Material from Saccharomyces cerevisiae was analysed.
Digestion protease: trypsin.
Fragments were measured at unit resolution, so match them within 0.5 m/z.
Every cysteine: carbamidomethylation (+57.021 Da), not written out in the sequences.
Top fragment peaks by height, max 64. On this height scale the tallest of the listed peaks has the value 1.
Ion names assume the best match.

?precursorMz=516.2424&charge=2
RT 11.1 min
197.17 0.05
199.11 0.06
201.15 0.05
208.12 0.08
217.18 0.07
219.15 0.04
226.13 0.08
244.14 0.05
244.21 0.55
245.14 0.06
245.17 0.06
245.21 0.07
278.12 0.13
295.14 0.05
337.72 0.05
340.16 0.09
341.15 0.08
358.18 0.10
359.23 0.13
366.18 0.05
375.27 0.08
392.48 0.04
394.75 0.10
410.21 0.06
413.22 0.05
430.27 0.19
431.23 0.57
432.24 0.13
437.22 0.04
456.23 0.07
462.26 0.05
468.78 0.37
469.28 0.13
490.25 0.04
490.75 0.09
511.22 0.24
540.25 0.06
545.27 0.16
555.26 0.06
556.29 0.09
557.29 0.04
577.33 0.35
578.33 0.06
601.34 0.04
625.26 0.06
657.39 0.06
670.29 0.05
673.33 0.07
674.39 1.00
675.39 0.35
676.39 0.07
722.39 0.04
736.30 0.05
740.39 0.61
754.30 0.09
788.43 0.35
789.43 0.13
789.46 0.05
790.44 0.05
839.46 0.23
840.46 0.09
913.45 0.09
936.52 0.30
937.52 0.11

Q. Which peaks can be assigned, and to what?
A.
244.21  y2 +PK
359.23  y3 +D
430.27  y4 +A
577.33  y5 +F
674.39  y6 +P
337.72  y6++
788.43  y7 +N
394.75  y7++
358.18  b3 +ENN
673.33  b6 +PFA
413.22  y4-NH3
657.39  y6-NH3
226.13  b2-H2O
340.16  b3-H2O
437.22  b4-H2O
578.33  y5 iso1
675.39  y6 iso1
789.43  y7 iso1

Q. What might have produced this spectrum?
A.
* ENNPFADPK, 99%

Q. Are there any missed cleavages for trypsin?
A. Missed cleavages: none.

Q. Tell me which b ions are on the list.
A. b3 and b6.

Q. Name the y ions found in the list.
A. y2, y3, y4, y5, y6 and y7.

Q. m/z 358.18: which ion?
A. The ion b3 gives the peak at m/z 358.18; it corresponds to the first 3 residues (ENN), charge 1+.